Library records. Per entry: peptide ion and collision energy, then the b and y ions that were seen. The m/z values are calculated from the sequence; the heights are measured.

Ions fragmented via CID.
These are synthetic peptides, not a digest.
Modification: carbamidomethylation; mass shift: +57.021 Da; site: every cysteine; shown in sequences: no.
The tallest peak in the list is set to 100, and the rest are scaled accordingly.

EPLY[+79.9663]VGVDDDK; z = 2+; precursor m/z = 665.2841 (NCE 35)
227.103 (Intensität 1.0) b_2+
262.140 (Intensität 5.0) y_2+
374.180 (Intensität 1.0) y_7++
377.167 (Intensität 7.0) y_3+
492.194 (Intensität 39.0) y_4+
552.236 (Intensität 29.0) y_9++
583.216 (Intensität 4.0) b_4+
591.262 (Intensität 8.0) y_5+
600.763 (Intensität 8.0) y_10++
648.284 (Intensität 100.0) y_6+
682.285 (Intensität 2.0) b_5+
739.306 (Intensität 1.0) b_6+
747.352 (Intensität 86.0) y_7+
838.375 (Intensität 3.0) b_7+
953.402 (Intensität 3.0) b_8+
990.382 (Intensität 13.0) y_8+
1068.429 (Intensität 9.0) b_9+
1103.466 (Intensität 3.0) y_9+
1183.455 (Intensität 4.0) b_10+
1200.518 (Intensität 1.0) y_10+

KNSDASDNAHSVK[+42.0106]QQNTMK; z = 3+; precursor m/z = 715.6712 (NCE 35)
243.145 (Intensität 2.0) b_2+
278.153 (Intensität 3.0) y_2+
330.177 (Intensität 3.0) b_3+
375.184 (Intensität 2.0) y_6++
379.201 (Intensität 3.0) y_3+
416.675 (Intensität 2.0) b_8++
445.204 (Intensität 8.0) b_4+
452.194 (Intensität 1.0) b_9++
460.237 (Intensität 2.0) y_7++
493.244 (Intensität 6.0) y_4+
516.241 (Intensität 4.0) b_5+
520.723 (Intensität 14.0) b_10++
553.287 (Intensität 2.0) y_9++
564.239 (Intensität 14.0) b_11++
603.273 (Intensität 4.0) b_6+
613.773 (Intensität 6.0) b_12++
621.302 (Intensität 14.0) y_5+
657.335 (Intensität 8.0) y_11++
698.826 (Intensität 46.0) b_13++
718.300 (Intensität 2.0) b_7+
749.361 (Intensität 11.0) y_6+
762.856 (Intensität 5.0) b_14++
771.870 (Intensität 4.0) y_13++
815.386 (Intensität 14.0) y_14++
826.885 (Intensität 4.0) b_15++
832.343 (Intensität 2.0) b_8+
850.905 (Intensität 15.0) y_15++
883.906 (Intensität 9.0) b_16++
903.380 (Intensität 7.0) b_9+
908.418 (Intensität 18.0) y_16++
919.467 (Intensität 24.0) y_7+
934.430 (Intensität 11.0) b_17++
951.934 (Intensität 18.0) y_17++
999.950 (Intensität 40.0) b_18++
1008.956 (Intensität 100.0) y_18++
1018.535 (Intensität 16.0) y_8+
1040.439 (Intensität 3.0) b_10+
1105.567 (Intensität 20.0) y_9+
1226.540 (Intensität 2.0) b_12+
1242.626 (Intensität 3.0) y_10+
1313.663 (Intensität 1.0) y_11+
1396.645 (Intensität 1.0) b_13+

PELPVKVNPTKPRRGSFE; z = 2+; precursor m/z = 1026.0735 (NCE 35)
340.187 (Intensität 2.0) b_3+
536.308 (Intensität 2.0) b_5+
538.311 (Intensität 2.0) b_10++
595.283 (Intensität 4.0) y_5+
664.403 (Intensität 2.0) b_6+
694.376 (Intensität 3.0) y_12++
758.423 (Intensität 4.0) y_13++
763.471 (Intensität 4.0) b_7+
806.986 (Intensität 5.0) b_14++
807.957 (Intensität 3.0) y_14++
835.497 (Intensität 4.0) b_15++
848.437 (Intensität 22.0) y_7+
856.484 (Intensität 22.0) y_15++
877.514 (Intensität 6.0) b_8+
879.013 (Intensität 4.0) b_16++
913.026 (Intensität 100.0) y_16++
952.547 (Intensität 17.0) b_17++
974.567 (Intensität 2.0) b_9+
976.532 (Intensität 3.0) y_8+
977.547 (Intensität 5.0) y_17++
1174.633 (Intensität 7.0) y_10+
1203.710 (Intensität 4.0) b_11+
1288.676 (Intensität 5.0) y_11+
1387.744 (Intensität 3.0) y_12+
1456.863 (Intensität 2.0) b_13+
1515.839 (Intensität 1.0) y_13+

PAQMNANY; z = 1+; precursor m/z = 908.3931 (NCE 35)
296.124 (Intensität 2.3) y_2+
297.156 (Intensität 37.5) b_3+
367.161 (Intensität 2.3) y_3+
428.196 (Intensität 43.2) b_4+
481.204 (Intensität 5.7) y_4+
542.239 (Intensität 45.5) b_5+
612.245 (Intensität 19.3) y_5+
613.276 (Intensität 92.0) b_6+
727.319 (Intensität 100.0) b_7+
740.303 (Intensität 34.1) y_6+
811.340 (Intensität 3.4) y_7+

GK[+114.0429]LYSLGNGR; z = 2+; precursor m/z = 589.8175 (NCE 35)
175.119 (Intensität 1.0) y_1+
232.140 (Intensität 5.0) y_2+
300.167 (Intensität 21.0) b_2+
346.183 (Intensität 7.0) y_3+
403.205 (Intensität 50.0) y_4+
413.251 (Intensität 43.0) b_3+
417.229 (Intensität 1.0) b_7++
440.238 (Intensität 1.0) y_8++
474.251 (Intensität 2.0) b_8++
502.762 (Intensität 2.0) b_9++
516.289 (Intensität 24.0) y_5+
561.307 (Intensität 18.0) y_9++
576.314 (Intensität 36.0) b_4+
603.321 (Intensität 68.0) y_6+
663.346 (Intensität 12.0) b_5+
766.384 (Intensität 100.0) y_7+
776.430 (Intensität 28.0) b_6+
833.452 (Intensität 5.0) b_7+
879.468 (Intensität 86.0) y_8+
947.495 (Intensität 5.0) b_8+
1004.516 (Intensität 2.0) b_9+

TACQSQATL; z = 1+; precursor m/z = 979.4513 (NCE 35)
333.123 (Intensität 2.0) b_3+
432.245 (Intensität 3.0) y_4+
461.181 (Intensität 8.0) b_4+
519.277 (Intensität 5.0) y_5+
548.213 (Intensität 10.0) b_5+
647.336 (Intensität 8.0) y_6+
676.272 (Intensität 39.0) b_6+
747.309 (Intensität 100.0) b_7+
807.367 (Intensität 37.0) y_7+
848.357 (Intensität 91.0) b_8+

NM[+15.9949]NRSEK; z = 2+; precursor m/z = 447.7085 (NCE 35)
147.113 (Intensität 25.0) y_1+
262.086 (Intensität 8.3) b_2+
363.187 (Intensität 8.3) y_3+
390.687 (Intensität 33.3) y_6++
633.331 (Intensität 33.3) y_5+
748.304 (Intensität 100.0) b_6+

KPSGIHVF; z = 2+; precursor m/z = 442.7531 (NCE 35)
166.086 (Intensität 15.0) y_1+
185.608 (Intensität 2.0) b_4++
226.155 (Intensität 6.0) b_2+
265.155 (Intensität 25.0) y_2+
310.679 (Intensität 77.0) b_6++
313.187 (Intensität 3.0) b_3+
330.179 (Intensität 2.0) y_6++
360.214 (Intensität 100.0) b_7++
378.706 (Intensität 14.0) y_7++
402.214 (Intensität 7.0) y_3+
483.293 (Intensität 7.0) b_5+
572.319 (Intensität 4.0) y_5+
620.352 (Intensität 64.0) b_6+
659.351 (Intensität 10.0) y_6+
719.420 (Intensität 8.0) b_7+
756.404 (Intensität 35.0) y_7+

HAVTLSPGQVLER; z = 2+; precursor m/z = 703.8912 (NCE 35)
209.103 (Intensität 23.0) b_2+
304.162 (Intensität 2.0) y_2+
308.172 (Intensität 19.0) b_3+
399.727 (Intensität 2.0) y_7++
409.219 (Intensität 9.0) b_4+
417.246 (Intensität 7.0) y_3+
495.772 (Intensität 2.0) b_10++
516.314 (Intensität 5.0) y_4+
522.303 (Intensität 35.0) b_5+
599.843 (Intensität 1.0) y_11++
609.336 (Intensität 40.0) b_6+
616.835 (Intensität 1.0) b_12++
635.362 (Intensität 1.0) y_12++
644.373 (Intensität 2.0) y_5+
763.410 (Intensität 1.0) b_8+
798.447 (Intensität 92.0) y_7+
885.479 (Intensität 100.0) y_8+
891.468 (Intensität 4.0) b_9+
990.537 (Intensität 4.0) b_10+
998.563 (Intensität 33.0) y_9+
1099.611 (Intensität 82.0) y_10+
1103.621 (Intensität 3.0) b_11+
1198.679 (Intensität 78.0) y_11+
1232.663 (Intensität 5.0) b_12+
1269.716 (Intensität 12.0) y_12+

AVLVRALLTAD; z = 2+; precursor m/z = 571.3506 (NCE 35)
205.082 (Intensität 11.0) y_2+
284.197 (Intensität 4.0) b_3+
306.130 (Intensität 34.0) y_3+
383.265 (Intensität 4.0) b_4+
418.789 (Intensität 1.0) b_8++
419.214 (Intensität 64.0) y_4+
429.756 (Intensität 2.0) y_8++
469.313 (Intensität 13.0) b_9++
486.298 (Intensität 10.0) y_9++
504.832 (Intensität 59.0) b_10++
532.298 (Intensität 5.0) y_5+
535.832 (Intensität 4.0) y_10++
539.366 (Intensität 14.0) b_5+
603.335 (Intensität 5.0) y_6+
610.404 (Intensität 6.0) b_6+
723.488 (Intensität 100.0) b_7+
759.436 (Intensität 8.0) y_7+
836.572 (Intensität 95.0) b_8+
858.504 (Intensität 7.0) y_8+
937.619 (Intensität 33.0) b_9+
971.588 (Intensität 10.0) y_9+
1008.656 (Intensität 1.0) b_10+

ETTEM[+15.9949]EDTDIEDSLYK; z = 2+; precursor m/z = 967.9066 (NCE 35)
310.176 (Intensität 11.0) y_2+
423.260 (Intensität 8.0) y_3+
461.188 (Intensität 3.0) b_4+
510.292 (Intensität 26.0) y_4+
608.223 (Intensität 8.0) b_5+
625.319 (Intensität 38.0) y_5+
737.266 (Intensität 28.0) b_6+
754.362 (Intensität 100.0) y_6+
802.338 (Intensität 12.0) y_13++
852.861 (Intensität 70.0) y_14++
867.446 (Intensität 39.0) y_7+
903.385 (Intensität 5.0) y_15++
953.340 (Intensität 5.0) b_8+
982.473 (Intensität 51.0) y_8+
1068.367 (Intensität 12.0) b_9+
1083.520 (Intensität 43.0) y_9+
1181.451 (Intensität 19.0) b_10+
1198.547 (Intensität 68.0) y_10+
1310.494 (Intensität 12.0) b_11+
1327.590 (Intensität 55.0) y_11+
1425.521 (Intensität 9.0) b_12+
1474.625 (Intensität 39.0) y_12+
1512.553 (Intensität 2.0) b_13+
1603.668 (Intensität 5.0) y_13+
1625.637 (Intensität 6.0) b_14+
1704.716 (Intensität 2.0) y_14+
1788.700 (Intensität 4.0) b_15+

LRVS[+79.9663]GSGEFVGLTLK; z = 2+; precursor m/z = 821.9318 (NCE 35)
260.197 (Intensität 8.0) y_2+
270.192 (Intensität 13.0) b_2+
361.245 (Intensität 22.0) y_3+
369.261 (Intensität 7.0) b_3+
433.692 (Intensität 1.0) b_8++
474.329 (Intensität 4.0) y_4+
507.226 (Intensität 6.0) b_9++
531.350 (Intensität 33.0) y_5+
536.259 (Intensität 17.0) b_4+
554.306 (Intensität 1.0) y_11++
556.760 (Intensität 3.0) b_10++
585.271 (Intensität 14.0) b_11++
630.419 (Intensität 12.0) y_6+
637.805 (Intensität 4.0) y_12++
641.813 (Intensität 6.0) b_12++
680.313 (Intensität 10.0) b_6+
687.339 (Intensität 7.0) y_13++
692.337 (Intensität 15.0) b_13++
737.334 (Intensität 16.0) b_7+
748.879 (Intensität 3.0) b_14++
765.390 (Intensität 100.0) y_14++
777.487 (Intensität 40.0) y_7+
866.377 (Intensität 16.0) b_8+
906.529 (Intensität 1.0) y_8+
963.551 (Intensität 23.0) y_9+
1013.445 (Intensität 5.0) b_9+
1050.583 (Intensität 9.0) y_10+
1107.604 (Intensität 57.0) y_11+
1112.514 (Intensität 26.0) b_10+
1169.535 (Intensität 4.0) b_11+
1274.603 (Intensität 11.0) y_12+
1282.619 (Intensität 12.0) b_12+
1373.671 (Intensität 13.0) y_13+
1383.667 (Intensität 1.0) b_13+
1496.751 (Intensität 3.0) b_14+

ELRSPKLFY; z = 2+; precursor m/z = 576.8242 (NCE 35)
182.081 (Intensität 12.5) y_1+
243.134 (Intensität 2.5) b_2+
292.164 (Intensität 2.5) b_5++
329.150 (Intensität 42.5) y_2+
356.211 (Intensität 2.5) b_6++
399.235 (Intensität 5.0) b_3+
412.753 (Intensität 17.5) b_7++
442.234 (Intensität 3.8) y_3+
455.761 (Intensität 3.8) y_7++
486.267 (Intensität 100.0) b_4+
512.303 (Intensität 51.3) y_8++
570.329 (Intensität 2.5) y_4+
583.320 (Intensität 1.2) b_5+
667.381 (Intensität 5.0) y_5+
711.415 (Intensität 31.2) b_6+
754.413 (Intensität 3.8) y_6+
824.499 (Intensität 42.5) b_7+
910.515 (Intensität 3.8) y_7+
971.567 (Intensität 8.8) b_8+